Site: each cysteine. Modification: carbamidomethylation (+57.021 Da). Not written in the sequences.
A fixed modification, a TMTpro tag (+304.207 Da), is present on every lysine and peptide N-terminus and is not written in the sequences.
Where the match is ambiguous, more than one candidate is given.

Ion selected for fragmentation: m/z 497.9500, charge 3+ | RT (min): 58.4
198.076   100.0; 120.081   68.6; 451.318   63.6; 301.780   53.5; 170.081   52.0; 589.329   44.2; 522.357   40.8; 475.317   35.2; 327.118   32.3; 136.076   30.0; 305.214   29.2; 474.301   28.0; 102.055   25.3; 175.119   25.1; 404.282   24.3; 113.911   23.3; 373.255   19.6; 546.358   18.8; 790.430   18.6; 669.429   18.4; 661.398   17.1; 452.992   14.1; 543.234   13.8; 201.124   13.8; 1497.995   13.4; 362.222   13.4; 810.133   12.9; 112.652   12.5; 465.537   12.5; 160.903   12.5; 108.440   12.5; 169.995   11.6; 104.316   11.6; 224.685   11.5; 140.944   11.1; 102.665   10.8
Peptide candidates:
1. VAAEDIDTVVR	99%
Mods: only the fixed ones; Chemical formula: C58[13C]7H111N15[15N]2O22; Theoretical neutral mass: 1490.8265 Da; Precursor mass error: +1.1 ppm; Bond coverage: 8 of 10; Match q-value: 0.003; Residues the ladder does not order: E4-D5
Marked peaks: [(175.119, "y1"), (373.255, "y3"), (474.301, "y4"), (589.329, "y5"), (404.282, "b1"), (475.317, "b2"), (546.358, "b3"), (790.430, "b5"), (102.055, "immonium E"), (305.214, "cleaved tag")]

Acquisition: The analysed material came from Arabidopsis thaliana. The sample: material: seedlings; medium: MS solid medium. Cleavage enzyme: trypsin. Instrument and fragmentation method: Q Exactive HF, HCD.